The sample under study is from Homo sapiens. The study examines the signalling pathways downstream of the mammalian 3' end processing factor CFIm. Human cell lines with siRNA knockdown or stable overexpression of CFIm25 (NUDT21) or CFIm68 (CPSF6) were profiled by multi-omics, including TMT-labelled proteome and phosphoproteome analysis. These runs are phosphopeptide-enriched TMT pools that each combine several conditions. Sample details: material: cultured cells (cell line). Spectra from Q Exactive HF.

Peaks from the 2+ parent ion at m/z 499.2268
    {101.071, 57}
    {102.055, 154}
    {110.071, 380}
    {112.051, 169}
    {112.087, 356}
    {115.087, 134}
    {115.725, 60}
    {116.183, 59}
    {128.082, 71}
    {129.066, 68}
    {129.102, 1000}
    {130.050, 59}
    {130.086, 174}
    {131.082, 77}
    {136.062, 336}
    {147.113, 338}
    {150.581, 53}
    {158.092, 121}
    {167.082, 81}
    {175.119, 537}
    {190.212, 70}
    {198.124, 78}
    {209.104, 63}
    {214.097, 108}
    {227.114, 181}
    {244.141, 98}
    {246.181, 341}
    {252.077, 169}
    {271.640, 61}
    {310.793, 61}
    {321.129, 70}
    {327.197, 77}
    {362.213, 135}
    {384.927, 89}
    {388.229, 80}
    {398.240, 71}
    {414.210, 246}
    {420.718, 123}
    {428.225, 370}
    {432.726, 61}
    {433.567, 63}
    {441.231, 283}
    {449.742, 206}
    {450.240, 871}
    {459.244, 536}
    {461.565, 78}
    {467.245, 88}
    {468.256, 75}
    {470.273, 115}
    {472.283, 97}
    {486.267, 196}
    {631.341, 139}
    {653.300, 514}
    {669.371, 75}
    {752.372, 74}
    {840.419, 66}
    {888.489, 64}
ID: MNVT(ph)PEVK (99%)
PTMs: phosphorylation on T4
Error: +3.9 ppm
Share of listed intensity explained: 34%
Cleavages seen: 5 of 7
Source protein: G patch domain-containing protein 4 (GPATCH4, Q5T3I0)
Residues: 1-8
Ions assigned:
  147.113 y(1)
  246.181 y(2)
  472.283 y(4)
  653.300 y(5)
  752.372 y(6)
  129.102 y(1)-H2O
  130.086 y(1)-NH3
  450.240 parent-H3PO4++
  102.055 imm(E)